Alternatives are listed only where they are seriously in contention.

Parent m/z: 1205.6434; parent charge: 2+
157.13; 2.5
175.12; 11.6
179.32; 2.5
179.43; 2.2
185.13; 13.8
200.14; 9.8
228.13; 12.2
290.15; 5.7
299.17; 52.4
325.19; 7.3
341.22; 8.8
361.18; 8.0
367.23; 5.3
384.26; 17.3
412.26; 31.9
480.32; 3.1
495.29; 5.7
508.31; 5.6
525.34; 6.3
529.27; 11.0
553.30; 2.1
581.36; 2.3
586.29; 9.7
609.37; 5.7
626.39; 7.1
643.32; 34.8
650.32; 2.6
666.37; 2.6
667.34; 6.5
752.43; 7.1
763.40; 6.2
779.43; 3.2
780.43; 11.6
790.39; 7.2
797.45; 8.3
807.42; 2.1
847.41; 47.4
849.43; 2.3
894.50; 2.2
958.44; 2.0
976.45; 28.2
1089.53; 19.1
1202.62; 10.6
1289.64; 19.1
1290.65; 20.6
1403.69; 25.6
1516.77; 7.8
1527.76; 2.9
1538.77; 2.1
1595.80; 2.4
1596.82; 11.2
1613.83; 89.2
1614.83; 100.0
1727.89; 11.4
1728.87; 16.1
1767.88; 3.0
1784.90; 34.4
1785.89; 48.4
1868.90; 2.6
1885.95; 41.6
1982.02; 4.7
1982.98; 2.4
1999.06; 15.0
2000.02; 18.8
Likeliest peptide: ALNILTGNPLNSLLEGFGGPAADR - 99%
Mods: none; Elemental formula: C106H172N30O34; Precursor mass error: +2.9 ppm; Explained intensity: 89%; Bond coverage: 21 of 23; Protein match: Uncharacterized protein (B9G79_12915, A0A1Z3NA96); Location: 203-226; Organism: Bdellovibrio bacteriovorus; Order taken from the database: A1-L2, P20-A21
Peaks accounted for:
175.12	y1
290.15	y2
361.18	y3
529.27	y5
586.29	y6
643.32	y7
790.39	y8
847.41	y9
976.45	y10
1089.53	y11
1202.62	y12
1289.64	y13
1403.69	y14
1516.77	y15
1613.83	y16
807.42	y16++
1727.89	y17
1784.90	y18
1885.95	y19
185.13	b2
299.17	b3
412.26	b4
525.34	b5
626.39	b6
797.45	b8
894.50	b9
958.44	y10-H2O
1595.80	y16-H2O
1596.82	y16-NH3
1767.88	y18-NH3
1868.90	y19-NH3
1982.02	y20-NH3
508.31	b5-NH3
609.37	b6-NH3
666.37	b7-NH3
779.43	b8-H2O
780.43	b8-NH3
157.13	a2
384.26	a4
200.14	int. LN-CO
228.13	int. LN
325.19	int. NPL
341.22	int. LNI
1290.65	y13 13C
1614.83	y16 13C
1785.89	y18 13C

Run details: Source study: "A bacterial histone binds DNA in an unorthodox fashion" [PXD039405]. Experimental condition: organism: Bdellovibrio bacteriovorus; material: cells; extract: whole cell extract; method: Q Exactive, HCD, 120 min gradient. Proteins were proteolysed with trypsin. Method used for fragmentation: HCD.